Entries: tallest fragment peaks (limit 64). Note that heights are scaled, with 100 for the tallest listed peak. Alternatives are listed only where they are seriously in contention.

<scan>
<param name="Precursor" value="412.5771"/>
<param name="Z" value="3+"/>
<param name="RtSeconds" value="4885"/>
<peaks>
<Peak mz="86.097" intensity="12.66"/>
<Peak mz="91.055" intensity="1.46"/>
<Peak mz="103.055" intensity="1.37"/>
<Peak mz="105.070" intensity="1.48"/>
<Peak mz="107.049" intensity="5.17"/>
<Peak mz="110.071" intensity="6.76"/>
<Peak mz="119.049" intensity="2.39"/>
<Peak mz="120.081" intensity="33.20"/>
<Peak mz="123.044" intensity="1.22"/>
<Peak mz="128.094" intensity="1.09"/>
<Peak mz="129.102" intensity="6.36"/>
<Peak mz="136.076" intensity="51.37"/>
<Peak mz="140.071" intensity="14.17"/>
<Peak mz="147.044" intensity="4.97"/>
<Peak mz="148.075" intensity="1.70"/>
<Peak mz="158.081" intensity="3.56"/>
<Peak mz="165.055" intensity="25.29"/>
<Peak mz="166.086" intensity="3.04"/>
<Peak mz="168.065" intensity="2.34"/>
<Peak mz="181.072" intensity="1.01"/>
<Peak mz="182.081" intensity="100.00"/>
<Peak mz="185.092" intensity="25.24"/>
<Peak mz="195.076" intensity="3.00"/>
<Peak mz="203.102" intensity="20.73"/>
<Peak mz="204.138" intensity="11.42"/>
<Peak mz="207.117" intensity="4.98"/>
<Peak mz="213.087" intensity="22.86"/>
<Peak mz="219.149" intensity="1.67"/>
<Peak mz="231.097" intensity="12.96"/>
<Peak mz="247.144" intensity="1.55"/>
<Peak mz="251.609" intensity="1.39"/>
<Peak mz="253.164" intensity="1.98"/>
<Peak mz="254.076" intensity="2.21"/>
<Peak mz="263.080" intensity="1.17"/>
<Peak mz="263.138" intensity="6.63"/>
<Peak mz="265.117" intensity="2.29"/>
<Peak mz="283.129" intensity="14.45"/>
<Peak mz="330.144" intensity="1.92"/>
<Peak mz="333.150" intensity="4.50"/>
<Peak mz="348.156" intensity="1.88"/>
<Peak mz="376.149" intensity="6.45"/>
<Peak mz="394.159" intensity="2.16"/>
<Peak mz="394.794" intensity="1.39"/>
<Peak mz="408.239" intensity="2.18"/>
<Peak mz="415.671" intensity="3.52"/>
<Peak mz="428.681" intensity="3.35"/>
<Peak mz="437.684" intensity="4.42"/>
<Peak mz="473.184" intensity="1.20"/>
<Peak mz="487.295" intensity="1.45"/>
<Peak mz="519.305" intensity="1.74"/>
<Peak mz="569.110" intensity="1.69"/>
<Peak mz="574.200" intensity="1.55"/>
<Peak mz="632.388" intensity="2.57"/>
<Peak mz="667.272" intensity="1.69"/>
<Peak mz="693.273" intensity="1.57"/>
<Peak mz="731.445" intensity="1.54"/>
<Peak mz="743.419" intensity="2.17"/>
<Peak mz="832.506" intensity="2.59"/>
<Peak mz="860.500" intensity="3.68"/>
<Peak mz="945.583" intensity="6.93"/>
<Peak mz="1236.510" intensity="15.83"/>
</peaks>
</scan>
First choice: RYAKIVEIPF
Probability correct: 0.99
Not ruled out: none
Calculated mass: 1234.7074 Da
Mass error: +1.7 ppm
Cleavages seen: 5 of 9
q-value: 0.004
Source protein: Sodium/potassium-transporting ATPase subunit alpha-1 (ATP1A1, P05023)
Position in protein: 473-482
Taxon: Homo sapiens
Precursor neutral mass: 1234.709 Da
Stretches of unproven order: R1-K4, V6-E7
Labelled peaks: 166.086 is y1 | 263.138 is y2 | 519.305 is b4 | 632.388 is b5 | 860.500 is b7 | 487.295 is b8 2+ | 148.075 is y1-H2O | 832.506 is a7 | 86.097 is immonium L/I | 120.081 is immonium F | 136.076 is immonium Y

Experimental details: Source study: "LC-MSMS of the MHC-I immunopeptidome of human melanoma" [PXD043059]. Sample from Homo sapiens. Sample conditions: extract: MHC class I immunoprecipitated peptides. There was no protease digestion in this experiment. MS used: orbitrap.